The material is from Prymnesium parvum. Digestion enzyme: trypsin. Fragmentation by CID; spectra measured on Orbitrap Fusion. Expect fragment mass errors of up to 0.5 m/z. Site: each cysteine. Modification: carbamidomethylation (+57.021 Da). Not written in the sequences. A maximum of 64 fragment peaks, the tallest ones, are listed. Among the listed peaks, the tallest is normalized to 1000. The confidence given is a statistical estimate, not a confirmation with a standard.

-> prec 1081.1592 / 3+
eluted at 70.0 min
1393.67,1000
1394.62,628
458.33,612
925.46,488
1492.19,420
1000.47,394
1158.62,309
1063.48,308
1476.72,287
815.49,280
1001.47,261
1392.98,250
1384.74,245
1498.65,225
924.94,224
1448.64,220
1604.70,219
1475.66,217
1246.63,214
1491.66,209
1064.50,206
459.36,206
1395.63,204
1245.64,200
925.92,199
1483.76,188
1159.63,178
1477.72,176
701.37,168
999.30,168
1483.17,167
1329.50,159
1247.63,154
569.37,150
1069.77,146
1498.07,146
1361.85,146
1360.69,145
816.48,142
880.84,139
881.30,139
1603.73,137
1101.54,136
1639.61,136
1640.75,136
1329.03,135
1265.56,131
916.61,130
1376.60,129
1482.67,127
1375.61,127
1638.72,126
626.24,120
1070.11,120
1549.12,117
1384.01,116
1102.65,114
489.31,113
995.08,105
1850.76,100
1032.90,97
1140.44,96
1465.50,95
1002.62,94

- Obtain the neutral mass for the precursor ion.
  It comes to 3240.456 Da, via (m/z − 1.00728) × 3.

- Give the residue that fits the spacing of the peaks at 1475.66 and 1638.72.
  The residue matching the gap of 163.06 is tyrosine (Y), residue mass 163.06.

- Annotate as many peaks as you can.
  y4+ = 458.33, y6+ = 701.37, y7+ = 815.49, y9+ = 1000.47, y10+ = 1101.54, y11+ = 1158.62, y12+ = 1245.64, y13+ = 1360.69, y14+ = 1475.66, y15+ = 1638.72, y17++ = 924.94, y29++ = 1491.66, b11+ = 1063.48, b14+ = 1393.67, b16+ = 1603.73, b19++ = 999.30, b26++ = 1329.03, b27++ = 1392.98, b29++ = 1498.07, y5-NH3+ = 569.37, b13-H2O+ = 1246.63, b14-NH3+ = 1376.60, y26++ or b14-H2O+ = 1375.61, y4+ M+1 = 459.36, y7+ M+1 = 816.48, y9+ M+1 = 1001.47, b11+ M+1 = 1064.50, y10+ M+1 = 1102.65, y11+ M+1 = 1159.63, y13+ M+1 = 1361.85, b14+ M+1 = 1394.62, y15+ M+1 = 1639.61

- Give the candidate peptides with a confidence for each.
  FLSSGGDDGKVSNEPIYDDSGTGQNDQPITK (firm)